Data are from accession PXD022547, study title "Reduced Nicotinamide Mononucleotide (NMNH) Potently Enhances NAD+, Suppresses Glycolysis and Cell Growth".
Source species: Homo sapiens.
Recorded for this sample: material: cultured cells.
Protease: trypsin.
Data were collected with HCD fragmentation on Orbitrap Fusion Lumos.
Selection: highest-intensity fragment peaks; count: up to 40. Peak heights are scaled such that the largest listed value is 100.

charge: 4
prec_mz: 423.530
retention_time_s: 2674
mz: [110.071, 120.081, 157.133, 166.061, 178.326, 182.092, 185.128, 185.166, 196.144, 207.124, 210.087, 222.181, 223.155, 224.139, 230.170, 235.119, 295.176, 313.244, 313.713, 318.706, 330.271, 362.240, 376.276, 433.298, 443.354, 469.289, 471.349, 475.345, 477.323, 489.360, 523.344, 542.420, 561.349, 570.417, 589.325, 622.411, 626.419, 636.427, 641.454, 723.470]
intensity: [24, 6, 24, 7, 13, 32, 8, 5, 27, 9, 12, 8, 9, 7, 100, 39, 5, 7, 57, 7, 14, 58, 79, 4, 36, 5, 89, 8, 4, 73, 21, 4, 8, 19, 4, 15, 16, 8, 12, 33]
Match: K(tmt)LVAIVDPHIK(tmt)
Confidence: 0.95
Alternatives: none
Theoretical neutral mass: 1690.0911 Da
Explained intensity: 77%
Protein: Neutral alpha-glucosidase AB (GANAB, Q14697)
Species: Homo sapiens
Stretches of unproven order: K1-L2, V6-D7
What each peak is: 376.28 y1, 489.36 y2, 626.42 y3, 313.71 y3(2+), 723.47 y4, 362.24 y4(2+), 469.29 y6(2+), 561.35 y8(2+), 471.35 b2, 570.42 b3, 641.45 b4, 330.27 a1, 443.35 a2, 542.42 a3, 157.13 internal AI-CO, 185.13 internal AI, 207.12 internal PH-CO, 235.12 internal PH, 110.07 imm(H), 230.17 whole tag